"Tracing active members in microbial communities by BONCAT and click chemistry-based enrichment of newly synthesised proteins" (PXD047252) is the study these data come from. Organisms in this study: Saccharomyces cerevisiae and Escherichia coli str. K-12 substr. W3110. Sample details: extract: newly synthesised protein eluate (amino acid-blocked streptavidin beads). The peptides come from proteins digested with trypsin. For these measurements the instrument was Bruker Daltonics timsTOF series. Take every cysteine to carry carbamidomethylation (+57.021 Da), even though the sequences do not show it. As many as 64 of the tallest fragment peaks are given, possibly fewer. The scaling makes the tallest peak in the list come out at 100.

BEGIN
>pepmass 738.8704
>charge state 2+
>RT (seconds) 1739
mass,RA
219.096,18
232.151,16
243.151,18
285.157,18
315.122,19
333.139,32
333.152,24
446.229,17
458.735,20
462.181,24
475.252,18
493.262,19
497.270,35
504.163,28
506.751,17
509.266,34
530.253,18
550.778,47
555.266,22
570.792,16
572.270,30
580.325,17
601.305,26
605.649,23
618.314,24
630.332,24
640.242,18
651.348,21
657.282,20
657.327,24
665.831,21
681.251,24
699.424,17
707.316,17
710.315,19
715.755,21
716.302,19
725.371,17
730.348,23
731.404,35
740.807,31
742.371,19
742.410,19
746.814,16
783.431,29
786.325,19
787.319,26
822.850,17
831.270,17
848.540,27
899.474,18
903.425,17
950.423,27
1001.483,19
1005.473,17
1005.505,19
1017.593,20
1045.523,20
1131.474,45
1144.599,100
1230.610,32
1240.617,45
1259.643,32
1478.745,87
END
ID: LKEGQNLDFVGGAE
Certainty: 70%
Competing matches: none found
Neutral mass: 1475.726 Da
Peak identities:
y2: 219.096
y4: 333.139
b7: 783.431
b9: 1045.523
b10: 1144.599
b11²⁺: 601.305
b12-H2O: 1240.617
p-NH3²⁺: 730.348